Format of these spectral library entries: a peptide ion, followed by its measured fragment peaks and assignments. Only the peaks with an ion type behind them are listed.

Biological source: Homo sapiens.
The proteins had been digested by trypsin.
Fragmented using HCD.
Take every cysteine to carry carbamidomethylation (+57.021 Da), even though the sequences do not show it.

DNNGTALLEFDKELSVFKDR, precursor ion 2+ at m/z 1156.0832
175.120	51	y1+
290.146	15	y2+
418.242	15	y3+
484.179	10	b5-H2O+
555.217	18	b6-H2O+
556.203	21	b6-NH3+
565.312	35	y4+
573.227	14	b6+
664.382	10	y5+
668.302	12	b7-H2O+
669.287	32	b7-NH3+
686.311	15	b7+
751.411	31	y6+
782.372	13	b8-NH3+
864.496	30	y7+
869.974	16	y14++
905.494	16	y15++
984.529	14	y17++
985.030	22	y17++ isotope
993.538	27	y8+
1041.553	11	y18++
1042.055	16	y18++ isotope
1098.572	44	y19++
1121.636	61	y9+
1147.084	41	parent-H2O++
1147.578	100	parent-NH3++
1236.663	33	y10+
1383.733	51	y11+
1512.775	65	y12+
1625.862	51	y13+
1738.949	25	y14+
1809.985	15	y15+
ID confidence: 0.99

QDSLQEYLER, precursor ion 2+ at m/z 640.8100
175.118	21	y1+
216.098	5	a2+
226.082	12	b2-H2O+
227.065	9	b2-NH3+
244.092	16	b2+
258.108	5	int(QE)
304.160	15	y2+
313.113	12	b3-H2O+
314.095	7	b3-NH3+
331.124	8	b3+
410.206	6	y6-H2O++
417.244	19	y3+
426.195	8	b4-H2O+
427.180	12	b4-NH3+
444.207	5	b4+
580.307	41	y4+
631.802	100	parent-H2O++
683.298	5	b6-H2O+
684.282	7	b6-NH3+
691.338	7	y5-H2O+
709.349	58	y5+
819.393	5	y6-H2O+
820.380	27	y6-NH3+
837.406	62	y6+
950.490	16	y7+
1037.523	41	y8+
1152.550	11	y9+
ID confidence: 0.99

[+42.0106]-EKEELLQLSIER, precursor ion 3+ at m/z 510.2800
173.129	3	int(LS-CO)
175.119	19	y1+
201.125	3	int(LS)
242.149	4	int(LQ)
243.135	4	int(EL)
259.092	5	int(EE)
282.145	24	b2-H2O+
287.134	4	y2-NH3+
300.155	16	b2+
304.162	15	y2+
364.209	13	y6-H2O++
372.176	15	int(EEL)
411.188	21	b3-H2O+
417.248	21	y3+
429.197	10	b3+
504.279	100	y4+
540.229	22	b4-H2O+
558.235	21	b4+
617.363	90	y5+
643.329	10	a5+
653.312	10	b5-H2O+
671.324	39	b5+
727.405	4	y6-H2O+
728.393	29	y6-NH3+
745.420	39	y6+
784.409	10	b6+
ID confidence: 0.99